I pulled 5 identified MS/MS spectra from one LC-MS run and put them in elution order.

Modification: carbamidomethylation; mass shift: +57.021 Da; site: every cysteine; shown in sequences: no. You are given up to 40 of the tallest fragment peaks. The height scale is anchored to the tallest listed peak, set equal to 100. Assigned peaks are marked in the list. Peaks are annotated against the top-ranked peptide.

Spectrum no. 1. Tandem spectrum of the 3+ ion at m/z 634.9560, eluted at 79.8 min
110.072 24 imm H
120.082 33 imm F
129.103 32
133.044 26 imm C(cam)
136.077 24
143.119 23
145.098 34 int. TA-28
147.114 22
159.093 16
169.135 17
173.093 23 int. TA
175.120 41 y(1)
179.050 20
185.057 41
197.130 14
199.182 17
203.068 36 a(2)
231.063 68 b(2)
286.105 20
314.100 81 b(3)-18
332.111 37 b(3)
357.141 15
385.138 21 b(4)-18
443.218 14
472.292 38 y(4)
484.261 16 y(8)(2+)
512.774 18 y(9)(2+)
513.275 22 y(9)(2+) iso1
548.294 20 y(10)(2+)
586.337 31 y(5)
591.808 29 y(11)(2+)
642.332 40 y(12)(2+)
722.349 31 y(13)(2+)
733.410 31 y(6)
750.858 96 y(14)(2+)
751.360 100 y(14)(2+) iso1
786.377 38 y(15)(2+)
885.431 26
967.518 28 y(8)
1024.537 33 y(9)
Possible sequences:
  DN(deam)TAGCTSAGPHFNPLSR [0.99]
Bonds covered: 13 of 17

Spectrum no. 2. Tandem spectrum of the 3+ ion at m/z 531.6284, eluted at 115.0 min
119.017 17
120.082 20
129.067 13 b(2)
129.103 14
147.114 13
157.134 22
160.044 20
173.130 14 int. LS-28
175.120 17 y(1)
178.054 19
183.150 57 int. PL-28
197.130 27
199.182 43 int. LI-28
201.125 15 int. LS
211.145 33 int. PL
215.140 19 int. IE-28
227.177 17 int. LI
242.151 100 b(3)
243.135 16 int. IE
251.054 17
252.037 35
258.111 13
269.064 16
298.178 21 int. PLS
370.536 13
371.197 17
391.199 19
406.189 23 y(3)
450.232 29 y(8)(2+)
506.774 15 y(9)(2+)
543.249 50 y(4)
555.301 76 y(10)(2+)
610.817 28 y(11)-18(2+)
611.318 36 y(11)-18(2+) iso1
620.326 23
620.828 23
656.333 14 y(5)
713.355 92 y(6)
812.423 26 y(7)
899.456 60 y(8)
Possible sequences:
  GALIEPLSVGIHACR [0.99]
Bonds covered: 11 of 14

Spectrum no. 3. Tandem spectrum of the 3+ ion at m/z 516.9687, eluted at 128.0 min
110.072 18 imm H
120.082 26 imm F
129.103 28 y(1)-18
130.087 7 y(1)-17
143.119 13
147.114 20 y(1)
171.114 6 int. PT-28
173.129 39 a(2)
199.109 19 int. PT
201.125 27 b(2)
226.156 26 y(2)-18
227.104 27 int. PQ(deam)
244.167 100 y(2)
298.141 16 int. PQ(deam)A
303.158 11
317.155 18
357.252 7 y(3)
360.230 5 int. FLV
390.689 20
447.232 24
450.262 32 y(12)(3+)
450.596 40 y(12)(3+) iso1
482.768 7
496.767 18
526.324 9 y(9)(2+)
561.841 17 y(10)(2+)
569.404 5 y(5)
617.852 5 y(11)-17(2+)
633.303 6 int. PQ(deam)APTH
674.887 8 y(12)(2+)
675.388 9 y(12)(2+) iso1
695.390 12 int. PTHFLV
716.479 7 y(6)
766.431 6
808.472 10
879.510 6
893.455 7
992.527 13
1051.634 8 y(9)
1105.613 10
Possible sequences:
  ISPQ(deam)APTHFLVIPK [0.99]
Bonds covered: 8 of 13

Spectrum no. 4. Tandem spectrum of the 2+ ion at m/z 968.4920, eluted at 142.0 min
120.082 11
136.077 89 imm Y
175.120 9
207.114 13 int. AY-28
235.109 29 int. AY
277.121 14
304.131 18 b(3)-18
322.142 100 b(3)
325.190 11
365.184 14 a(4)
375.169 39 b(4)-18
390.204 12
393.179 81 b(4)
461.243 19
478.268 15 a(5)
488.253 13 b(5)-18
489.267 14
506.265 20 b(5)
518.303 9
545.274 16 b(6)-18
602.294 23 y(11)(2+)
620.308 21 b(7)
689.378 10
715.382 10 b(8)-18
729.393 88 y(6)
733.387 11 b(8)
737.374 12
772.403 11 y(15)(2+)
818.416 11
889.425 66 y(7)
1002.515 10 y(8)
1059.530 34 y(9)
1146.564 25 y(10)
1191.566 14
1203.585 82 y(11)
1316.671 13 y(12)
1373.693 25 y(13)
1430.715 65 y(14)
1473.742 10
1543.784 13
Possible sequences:
  SAYALGGLGSGICPNRETL [0.99]
Bonds covered: 11 of 18

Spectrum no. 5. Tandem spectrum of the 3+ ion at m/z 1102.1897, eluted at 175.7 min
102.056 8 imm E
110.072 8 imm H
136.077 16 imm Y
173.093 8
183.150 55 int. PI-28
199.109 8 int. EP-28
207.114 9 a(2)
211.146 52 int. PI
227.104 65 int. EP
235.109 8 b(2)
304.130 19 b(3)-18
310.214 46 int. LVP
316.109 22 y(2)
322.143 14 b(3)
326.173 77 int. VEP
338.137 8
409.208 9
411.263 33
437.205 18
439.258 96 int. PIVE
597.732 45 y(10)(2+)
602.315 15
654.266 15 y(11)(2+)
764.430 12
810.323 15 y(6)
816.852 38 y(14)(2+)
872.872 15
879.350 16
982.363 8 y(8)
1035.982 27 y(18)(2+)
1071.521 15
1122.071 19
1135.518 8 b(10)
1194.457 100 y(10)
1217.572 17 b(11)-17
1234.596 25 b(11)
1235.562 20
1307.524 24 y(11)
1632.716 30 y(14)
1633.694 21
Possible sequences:
  YASICQQNGLVPIVEPEVIPDGDHDLEHC [0.90]
Bonds covered: 10 of 28

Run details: This sample is of Homo sapiens origin. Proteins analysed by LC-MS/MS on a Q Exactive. Fragmentation technique: HCD.